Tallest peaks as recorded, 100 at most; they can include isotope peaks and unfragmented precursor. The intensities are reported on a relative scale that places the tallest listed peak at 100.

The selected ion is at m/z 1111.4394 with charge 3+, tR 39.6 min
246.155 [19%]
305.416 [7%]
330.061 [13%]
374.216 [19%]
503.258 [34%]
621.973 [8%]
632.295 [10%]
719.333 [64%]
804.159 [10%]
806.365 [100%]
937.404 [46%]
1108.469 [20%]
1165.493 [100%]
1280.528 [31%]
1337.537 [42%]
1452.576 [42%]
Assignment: NASNDGSEGGM(ox)LNGAGTGM(ox)DANGNGNMSSEEQAR
Confidence: 60%
Precursor neutral mass: 3331.296 Da
Peak identities: 246.155 is y2, 374.216 is y3, 503.258 is y4, 632.295 is y5, 719.333 is y6, 806.365 is y7, 937.404 is y8, 1108.469 is y10

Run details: The peptides result from digestion with trypsin.